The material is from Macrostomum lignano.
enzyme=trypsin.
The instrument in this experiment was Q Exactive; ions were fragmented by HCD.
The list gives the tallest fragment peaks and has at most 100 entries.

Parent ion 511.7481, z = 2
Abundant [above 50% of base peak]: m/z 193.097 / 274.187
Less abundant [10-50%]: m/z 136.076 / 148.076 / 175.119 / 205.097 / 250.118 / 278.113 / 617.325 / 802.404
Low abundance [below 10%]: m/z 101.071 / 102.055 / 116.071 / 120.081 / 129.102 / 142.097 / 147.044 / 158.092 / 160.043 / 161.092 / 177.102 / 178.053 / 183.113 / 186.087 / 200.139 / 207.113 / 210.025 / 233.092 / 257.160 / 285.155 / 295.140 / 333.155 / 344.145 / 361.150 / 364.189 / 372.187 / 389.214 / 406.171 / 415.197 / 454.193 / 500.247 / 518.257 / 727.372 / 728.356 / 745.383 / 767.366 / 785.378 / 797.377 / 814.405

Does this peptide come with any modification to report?
Yes, record carbamidomethylation on the N-terminus.

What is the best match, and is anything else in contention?
1) [+57.0215]-YGQVEDVR (highly likely, 90%)

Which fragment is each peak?
101.071	imm(Q)
102.055	imm(E)
136.076	imm(Y)
158.092	y1-NH3
175.119	y1
186.087	GQ internal
193.097	a1
250.118	a2
257.160	y2-NH3
274.187	y2
278.113	b2
285.155	GQV internal
344.145	VED internal
364.189	y6-H2O++
372.187	y3-NH3
389.214	y3
406.171	b3
500.247	y4-H2O
518.257	y4
617.325	y5
727.372	y6-H2O
728.356	y6-NH3
745.383	y6
785.378	y7-NH3
802.404	y7

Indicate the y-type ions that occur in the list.
y1, y2, y3, y4, y5, y6 and y7.

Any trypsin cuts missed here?
No missed sites.

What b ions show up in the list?
b2 and b3.